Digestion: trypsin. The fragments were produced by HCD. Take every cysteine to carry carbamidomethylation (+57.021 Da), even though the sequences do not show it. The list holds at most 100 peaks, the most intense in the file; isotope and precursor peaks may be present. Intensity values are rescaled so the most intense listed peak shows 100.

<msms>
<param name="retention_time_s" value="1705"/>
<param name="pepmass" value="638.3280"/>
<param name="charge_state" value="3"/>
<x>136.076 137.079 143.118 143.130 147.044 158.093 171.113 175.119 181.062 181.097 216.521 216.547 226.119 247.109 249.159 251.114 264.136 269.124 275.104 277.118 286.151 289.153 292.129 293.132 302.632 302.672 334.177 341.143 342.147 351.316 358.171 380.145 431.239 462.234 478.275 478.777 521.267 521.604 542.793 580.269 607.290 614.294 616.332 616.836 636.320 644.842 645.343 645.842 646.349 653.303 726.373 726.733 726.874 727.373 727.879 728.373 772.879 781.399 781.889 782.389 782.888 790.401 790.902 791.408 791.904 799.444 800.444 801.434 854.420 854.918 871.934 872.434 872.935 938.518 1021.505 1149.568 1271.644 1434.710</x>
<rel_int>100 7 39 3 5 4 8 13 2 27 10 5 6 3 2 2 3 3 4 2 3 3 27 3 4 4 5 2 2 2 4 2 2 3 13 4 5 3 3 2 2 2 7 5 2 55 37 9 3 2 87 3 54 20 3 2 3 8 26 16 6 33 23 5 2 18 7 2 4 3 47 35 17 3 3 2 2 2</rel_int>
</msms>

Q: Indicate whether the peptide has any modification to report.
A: None to report.

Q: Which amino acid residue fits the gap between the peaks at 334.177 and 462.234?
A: It works out to 128.057, which fits glutamine (Q) (residue mass 128.059).

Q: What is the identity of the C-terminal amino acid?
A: R (arginine).

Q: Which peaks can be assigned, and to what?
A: 136.08 [immonium Y], 137.08 [immonium Y M+1], 143.12 [a2], 158.09 [y1-NH3], 171.11 [b2], 175.12 [y1], 264.14 [int. YQ-CO], 277.12 [int. FE], 286.15 [y2-NH3], 292.13 [int. YQ], 293.13 [int. YQ M+1], 334.18 [b3], 431.24 [y3], 462.23 [b4], 478.28 [y8^2], 478.78 [y8^2 M+1], 542.79 [y9^2], 607.29 [b5-H2O], 616.33 [y10^2], 616.84 [y10^2 M+1], 644.84 [y11^2], 645.34 [y11^2 M+1], 645.84 [y11^2 M+2], 646.35 [y11^2 M+3], 726.37 [y12^2], 726.87 [y12^2 M+1], 727.37 [y12^2 M+2], 727.88 [y12^2 M+3], 781.40 [y13-H2O^2], 781.89 [y13-NH3^2], 782.39 [y13-NH3^2 M+1], 782.89 [y13-NH3^2 M+2], 790.40 [y13^2], 790.90 [y13^2 M+1], 791.41 [y13^2 M+2], 791.90 [y13^2 M+3], 799.44 [y7], 800.44 [y7 M+1], 871.93 [y14^2], 872.43 [y14^2 M+1], 872.94 [y14^2 M+2], 938.52 [y8-NH3], 1271.64 [y11-NH3], 1434.71 [y12-NH3]

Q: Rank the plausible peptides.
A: GIYQYGFERPSAIQQR [0.99]

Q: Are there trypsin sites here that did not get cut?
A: There are none.

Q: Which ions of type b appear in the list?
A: b2, b3 and b4.

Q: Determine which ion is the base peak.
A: m/z 136.076 is assigned as immonium Y, that is, the immonium ion of tyrosine.